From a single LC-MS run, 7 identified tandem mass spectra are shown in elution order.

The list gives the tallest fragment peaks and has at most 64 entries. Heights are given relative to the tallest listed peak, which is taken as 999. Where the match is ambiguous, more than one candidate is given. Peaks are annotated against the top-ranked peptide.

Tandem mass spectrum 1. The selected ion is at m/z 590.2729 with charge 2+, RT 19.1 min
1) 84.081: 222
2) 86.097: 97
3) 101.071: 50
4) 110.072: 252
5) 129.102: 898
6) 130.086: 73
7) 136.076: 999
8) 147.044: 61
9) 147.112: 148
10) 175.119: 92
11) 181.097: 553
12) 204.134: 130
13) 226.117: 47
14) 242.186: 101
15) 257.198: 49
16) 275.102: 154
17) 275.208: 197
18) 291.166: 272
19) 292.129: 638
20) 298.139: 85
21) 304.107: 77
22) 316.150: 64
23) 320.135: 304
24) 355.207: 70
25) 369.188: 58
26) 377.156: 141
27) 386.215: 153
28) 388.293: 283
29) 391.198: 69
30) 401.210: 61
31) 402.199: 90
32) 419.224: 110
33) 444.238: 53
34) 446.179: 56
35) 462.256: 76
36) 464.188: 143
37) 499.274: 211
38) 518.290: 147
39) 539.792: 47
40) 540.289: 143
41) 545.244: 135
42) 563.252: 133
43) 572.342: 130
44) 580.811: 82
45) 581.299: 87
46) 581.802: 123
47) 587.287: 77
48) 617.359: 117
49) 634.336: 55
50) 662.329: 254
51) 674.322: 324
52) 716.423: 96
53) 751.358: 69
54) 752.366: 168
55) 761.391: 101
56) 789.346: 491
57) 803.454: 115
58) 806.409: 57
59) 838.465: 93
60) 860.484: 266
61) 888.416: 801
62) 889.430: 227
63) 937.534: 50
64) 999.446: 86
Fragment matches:
| m/z | ion |
|---|---|
| 175.119 | y1 |
| 386.215 | y3 |
| 587.287 | y5 |
| 674.322 | y6 |
| 789.346 | y7 |
| 888.416 | y8 |
| 292.129 | b2 |
| 391.198 | b3 |
| 369.188 | y3-NH3 |
| 999.446 | y9-NH3 |
| 275.102 | b2-NH3 |
| 101.071 | Q immonium |
| 136.076 | Y immonium |
Putative peptide: YQVDSSNPNR [99%]
Precursor mass error: -0.3 ppm
Bond coverage: 6 of 9

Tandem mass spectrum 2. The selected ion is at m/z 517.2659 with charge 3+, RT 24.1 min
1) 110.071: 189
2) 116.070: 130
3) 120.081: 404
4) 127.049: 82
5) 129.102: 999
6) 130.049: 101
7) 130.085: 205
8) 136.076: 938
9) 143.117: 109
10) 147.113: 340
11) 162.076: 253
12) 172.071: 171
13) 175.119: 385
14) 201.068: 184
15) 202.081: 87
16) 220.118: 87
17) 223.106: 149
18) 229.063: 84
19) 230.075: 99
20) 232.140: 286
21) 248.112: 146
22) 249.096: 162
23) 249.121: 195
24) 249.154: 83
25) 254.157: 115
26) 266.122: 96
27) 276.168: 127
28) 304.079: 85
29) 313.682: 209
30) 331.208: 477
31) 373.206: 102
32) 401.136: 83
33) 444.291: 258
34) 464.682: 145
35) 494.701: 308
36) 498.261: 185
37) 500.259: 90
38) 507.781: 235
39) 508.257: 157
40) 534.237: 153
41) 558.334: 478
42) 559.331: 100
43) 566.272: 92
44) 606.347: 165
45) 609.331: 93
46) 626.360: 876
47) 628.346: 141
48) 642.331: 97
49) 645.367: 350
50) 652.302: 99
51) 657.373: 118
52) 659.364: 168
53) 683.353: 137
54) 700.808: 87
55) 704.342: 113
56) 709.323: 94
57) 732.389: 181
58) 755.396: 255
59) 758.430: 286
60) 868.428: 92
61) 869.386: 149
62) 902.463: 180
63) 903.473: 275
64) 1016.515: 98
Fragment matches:
| m/z | ion |
|---|---|
| 175.119 | y1 |
| 232.140 | y2 |
| 331.208 | y3 |
| 444.291 | y4 |
| 558.334 | y5 |
| 645.367 | y6 |
| 732.389 | y7 |
| 903.473 | y9 |
| 266.122 | b2 |
| 534.237 | b5 |
| 704.342 | b7 |
| 628.346 | y6-NH3 |
| 500.259 | y10-NH3++ |
| 248.112 | b2-H2O |
| 249.096 | b2-NH3 |
| 110.071 | H immonium |
Putative peptide: QHPNGLGNSSNLVGR [99%]
Precursor mass error: +0.1 ppm
Bond coverage: 11 of 14

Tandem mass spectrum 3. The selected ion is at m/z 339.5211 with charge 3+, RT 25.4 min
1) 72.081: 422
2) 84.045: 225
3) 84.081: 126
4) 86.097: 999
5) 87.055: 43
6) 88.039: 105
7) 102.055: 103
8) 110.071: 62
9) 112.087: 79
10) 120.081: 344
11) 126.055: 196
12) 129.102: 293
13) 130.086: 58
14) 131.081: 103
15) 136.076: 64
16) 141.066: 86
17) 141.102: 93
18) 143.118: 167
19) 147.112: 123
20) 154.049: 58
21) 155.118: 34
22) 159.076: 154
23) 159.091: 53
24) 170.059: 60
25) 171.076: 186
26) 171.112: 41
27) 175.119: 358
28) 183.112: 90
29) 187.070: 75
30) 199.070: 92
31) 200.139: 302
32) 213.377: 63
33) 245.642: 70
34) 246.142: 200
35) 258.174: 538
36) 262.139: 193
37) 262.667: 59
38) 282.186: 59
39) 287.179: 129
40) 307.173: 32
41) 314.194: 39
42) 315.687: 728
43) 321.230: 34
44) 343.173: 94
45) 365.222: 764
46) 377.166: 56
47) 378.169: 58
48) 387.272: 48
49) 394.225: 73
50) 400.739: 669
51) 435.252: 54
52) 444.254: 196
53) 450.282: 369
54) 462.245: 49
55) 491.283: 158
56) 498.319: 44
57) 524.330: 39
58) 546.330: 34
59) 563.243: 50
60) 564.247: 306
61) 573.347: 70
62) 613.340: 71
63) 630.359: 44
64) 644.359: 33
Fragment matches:
| m/z | ion |
|---|---|
| 175.119 | y1 |
| 258.174 | y4++ |
| 315.687 | y5++ |
| 365.222 | y6++ |
| 400.739 | y7++ |
| 444.254 | y8++ |
| 314.194 | y2-NH3 |
| 498.319 | y4-NH3 |
| 613.340 | y5-NH3 |
| 307.173 | y5-NH3++ |
| 435.252 | y8-H2O++ |
| 199.070 | b2-H2O |
| 102.055 | a1 |
| 131.081 | internal SA-CO |
| 141.066 | internal SA-H2O |
| 143.118 | internal AV-CO |
| 159.076 | internal SA |
| 171.112 | internal AV |
| 187.070 | internal DA |
| 72.081 | V immonium |
| 84.045 | E-H2O immonium |
| 86.097 | L/I immonium |
| 88.039 | D immonium |
| 112.087 | R-NH3 immonium |
Putative peptide: ESAVDAIRR [99%]
Precursor mass error: +0.4 ppm
Bond coverage: 6 of 8

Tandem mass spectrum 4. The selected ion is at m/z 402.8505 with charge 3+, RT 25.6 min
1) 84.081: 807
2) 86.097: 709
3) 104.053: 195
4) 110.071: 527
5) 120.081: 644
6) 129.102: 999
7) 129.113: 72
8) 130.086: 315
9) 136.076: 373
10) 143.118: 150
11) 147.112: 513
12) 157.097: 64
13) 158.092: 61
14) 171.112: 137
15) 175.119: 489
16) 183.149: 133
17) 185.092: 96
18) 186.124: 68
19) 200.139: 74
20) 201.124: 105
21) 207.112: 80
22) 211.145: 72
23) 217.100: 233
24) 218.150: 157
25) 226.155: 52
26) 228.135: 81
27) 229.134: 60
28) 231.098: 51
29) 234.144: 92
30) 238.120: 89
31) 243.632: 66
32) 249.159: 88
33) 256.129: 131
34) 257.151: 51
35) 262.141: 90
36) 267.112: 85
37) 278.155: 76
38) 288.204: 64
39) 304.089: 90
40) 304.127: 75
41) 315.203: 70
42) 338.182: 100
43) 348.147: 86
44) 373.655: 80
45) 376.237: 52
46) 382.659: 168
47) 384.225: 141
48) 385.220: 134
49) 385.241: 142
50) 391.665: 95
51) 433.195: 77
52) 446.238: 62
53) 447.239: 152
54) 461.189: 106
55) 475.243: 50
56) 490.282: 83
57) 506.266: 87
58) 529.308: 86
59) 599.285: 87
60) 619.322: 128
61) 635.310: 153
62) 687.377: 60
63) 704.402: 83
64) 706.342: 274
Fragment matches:
| m/z | ion |
|---|---|
| 147.112 | y1 |
| 278.155 | y2 |
| 599.285 | y5 |
| 267.112 | b2 |
| 461.189 | b4 |
| 231.098 | b4++ |
| 348.147 | b6++ |
| 391.665 | b7++ |
| 129.102 | y1-H2O |
| 130.086 | y1-NH3 |
| 382.659 | b7-H2O++ |
| 433.195 | a4 |
| 84.081 | K-NH3 immonium |
| 104.053 | M immonium |
| 110.071 | H immonium |
| 120.081 | F immonium |
Putative peptide: HEGHFSSFMK [99%]
Precursor mass error: +0.7 ppm
Bond coverage: 7 of 9

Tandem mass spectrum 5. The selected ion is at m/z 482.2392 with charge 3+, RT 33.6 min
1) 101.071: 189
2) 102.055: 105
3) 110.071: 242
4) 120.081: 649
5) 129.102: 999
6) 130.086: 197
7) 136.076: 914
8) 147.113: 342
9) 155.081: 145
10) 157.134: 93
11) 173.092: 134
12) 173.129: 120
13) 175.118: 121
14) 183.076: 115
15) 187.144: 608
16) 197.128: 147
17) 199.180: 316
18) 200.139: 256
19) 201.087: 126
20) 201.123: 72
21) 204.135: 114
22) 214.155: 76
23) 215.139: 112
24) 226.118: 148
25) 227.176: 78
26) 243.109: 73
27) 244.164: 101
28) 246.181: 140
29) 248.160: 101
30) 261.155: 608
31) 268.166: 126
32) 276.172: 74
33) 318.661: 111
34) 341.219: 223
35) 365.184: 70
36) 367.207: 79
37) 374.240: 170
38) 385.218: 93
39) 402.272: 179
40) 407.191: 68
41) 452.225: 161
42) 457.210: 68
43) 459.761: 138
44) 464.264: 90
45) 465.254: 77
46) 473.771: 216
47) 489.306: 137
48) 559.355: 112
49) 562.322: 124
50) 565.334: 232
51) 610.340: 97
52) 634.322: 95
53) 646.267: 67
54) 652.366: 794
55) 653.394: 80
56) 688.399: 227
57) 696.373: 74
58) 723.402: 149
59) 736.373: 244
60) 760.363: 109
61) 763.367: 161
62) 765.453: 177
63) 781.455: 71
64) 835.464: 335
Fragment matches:
| m/z | ion |
|---|---|
| 147.113 | y1 |
| 248.160 | y2 |
| 385.218 | y3 |
| 760.363 | y6 |
| 215.139 | b2 |
| 129.102 | y1-H2O |
| 130.086 | y1-NH3 |
| 367.207 | y3-H2O |
| 197.128 | b2-H2O |
| 187.144 | a2 |
| 101.071 | Q immonium |
| 110.071 | H immonium |
Putative peptide: TLDNQLDLM[Oxidation]HTK [90%]
Precursor mass error: -4.8 ppm
Bond coverage: 5 of 11

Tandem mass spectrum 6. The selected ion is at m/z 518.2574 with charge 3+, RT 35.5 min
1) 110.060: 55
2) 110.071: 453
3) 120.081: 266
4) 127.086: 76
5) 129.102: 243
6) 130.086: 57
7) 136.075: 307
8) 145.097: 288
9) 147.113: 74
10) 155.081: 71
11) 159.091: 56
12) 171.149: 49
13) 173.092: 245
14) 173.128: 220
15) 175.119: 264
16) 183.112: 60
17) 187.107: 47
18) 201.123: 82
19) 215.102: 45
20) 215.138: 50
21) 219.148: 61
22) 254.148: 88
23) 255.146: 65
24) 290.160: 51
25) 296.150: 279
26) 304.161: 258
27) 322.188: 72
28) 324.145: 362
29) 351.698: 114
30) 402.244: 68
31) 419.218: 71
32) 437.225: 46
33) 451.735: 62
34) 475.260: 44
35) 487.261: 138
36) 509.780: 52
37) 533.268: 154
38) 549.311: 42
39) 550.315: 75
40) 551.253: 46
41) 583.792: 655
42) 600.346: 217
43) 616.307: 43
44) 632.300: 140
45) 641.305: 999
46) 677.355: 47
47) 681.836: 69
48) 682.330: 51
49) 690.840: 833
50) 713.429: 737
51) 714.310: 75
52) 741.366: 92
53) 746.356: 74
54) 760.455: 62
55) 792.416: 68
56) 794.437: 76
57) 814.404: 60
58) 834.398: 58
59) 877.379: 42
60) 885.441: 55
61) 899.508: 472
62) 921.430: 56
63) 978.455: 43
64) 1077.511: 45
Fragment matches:
| m/z | ion |
|---|---|
| 175.119 | y1 |
| 304.161 | y2 |
| 351.698 | y5++ |
| 451.735 | y7++ |
| 533.268 | y8++ |
| 583.792 | y9++ |
| 641.305 | y10++ |
| 690.840 | y11++ |
| 741.366 | y12++ |
| 173.092 | b2 |
| 814.404 | y6-NH3 |
| 885.441 | y7-NH3 |
| 632.300 | y10-H2O++ |
| 681.836 | y11-H2O++ |
| 682.330 | y11-NH3++ |
| 155.081 | b2-H2O |
| 254.148 | b3-H2O |
| 145.097 | a2 |
| 173.128 | internal TV-CO |
| 183.112 | internal TV-H2O |
| 187.107 | internal VD-CO |
| 201.123 | internal TV |
| 215.102 | internal VD |
| 136.075 | Y immonium |
Putative peptide: ATVDTYAELREER [99%]
Precursor mass error: -1.6 ppm
Bond coverage: 9 of 12

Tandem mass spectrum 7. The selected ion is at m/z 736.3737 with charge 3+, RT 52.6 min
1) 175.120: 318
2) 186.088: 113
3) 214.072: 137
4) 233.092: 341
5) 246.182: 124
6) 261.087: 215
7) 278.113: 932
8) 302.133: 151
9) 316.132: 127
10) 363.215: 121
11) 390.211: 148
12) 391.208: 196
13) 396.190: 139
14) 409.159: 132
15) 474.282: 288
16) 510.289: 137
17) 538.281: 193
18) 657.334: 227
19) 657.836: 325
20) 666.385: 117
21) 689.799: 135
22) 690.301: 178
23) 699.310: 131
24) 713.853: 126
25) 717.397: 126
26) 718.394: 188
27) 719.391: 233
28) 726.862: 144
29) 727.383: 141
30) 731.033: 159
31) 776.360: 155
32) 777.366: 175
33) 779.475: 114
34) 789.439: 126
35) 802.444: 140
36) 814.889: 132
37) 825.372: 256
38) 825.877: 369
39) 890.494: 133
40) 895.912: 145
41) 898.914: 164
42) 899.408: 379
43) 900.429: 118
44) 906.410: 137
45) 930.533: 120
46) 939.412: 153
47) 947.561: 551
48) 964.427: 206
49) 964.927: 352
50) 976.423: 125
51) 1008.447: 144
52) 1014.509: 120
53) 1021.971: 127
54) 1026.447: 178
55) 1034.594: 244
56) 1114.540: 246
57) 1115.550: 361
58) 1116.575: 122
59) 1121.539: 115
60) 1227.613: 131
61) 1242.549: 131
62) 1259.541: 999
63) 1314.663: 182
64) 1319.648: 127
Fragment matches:
| m/z | ion |
|---|---|
| 666.385 | y5 |
| 779.475 | y6 |
| 947.561 | y8 |
| 474.282 | y8++ |
| 1034.594 | y9 |
| 776.360 | b7 |
| 939.412 | b8 |
| 1026.447 | b9 |
| 930.533 | y8-NH3 |
| 1008.447 | b9-H2O |
| 1242.549 | b11-H2O |
Putative peptide: GNEKFEAYSFSPAIDIYKK [90%]
Precursor mass error: +2.1 ppm
Bond coverage: 7 of 18

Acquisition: Origin (species): Maribacter sp. MAR_2009_72. Sample details: strain: MAR_2009_72 (DSM 29384); material: cells; medium: HaHa_100V with 0.3 g/L casamino acids; treatment: galactose; dose: 2 g/L; time: harvest at OD600 0.25. The protein sample was treated with trypsin for digestion. Fragmentation: HCD; instrument: Q Exactive HF.